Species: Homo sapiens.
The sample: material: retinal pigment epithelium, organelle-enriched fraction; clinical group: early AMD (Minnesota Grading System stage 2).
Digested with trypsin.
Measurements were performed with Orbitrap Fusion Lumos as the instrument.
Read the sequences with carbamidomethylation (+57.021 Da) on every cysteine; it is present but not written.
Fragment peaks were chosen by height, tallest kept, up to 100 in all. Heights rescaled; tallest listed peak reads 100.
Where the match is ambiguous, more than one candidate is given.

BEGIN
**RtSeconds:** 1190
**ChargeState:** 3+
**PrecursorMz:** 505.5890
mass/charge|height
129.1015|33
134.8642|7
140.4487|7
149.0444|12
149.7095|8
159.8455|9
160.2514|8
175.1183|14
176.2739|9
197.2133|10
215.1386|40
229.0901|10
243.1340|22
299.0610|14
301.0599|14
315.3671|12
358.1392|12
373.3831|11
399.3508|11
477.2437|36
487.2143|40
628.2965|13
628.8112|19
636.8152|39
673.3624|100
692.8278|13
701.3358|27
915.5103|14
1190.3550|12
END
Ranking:
* LENNENKPVTNSR [0.99]
Chemical formula: C61H103N21O24
Theoretical neutral mass: 1513.7485 Da
Precursor mass error: -2.2 ppm
Bonds covered: 6 of 12
Source protein: YTH domain-containing family protein 2 (YTHDF2, Q9Y5A9)
Taxon: Homo sapiens
Neutral mass: 1513.745 Da
Labelled peaks: 175.1183 -> y1; 477.2437 -> y4; 673.3624 -> y6; 915.5103 -> y8; 636.8152 -> y11(2+); 701.3358 -> y12(2+); 243.1340 -> b2; 628.2965 -> y11-NH3(2+); 692.8278 -> y12-NH3(2+); 215.1386 -> a2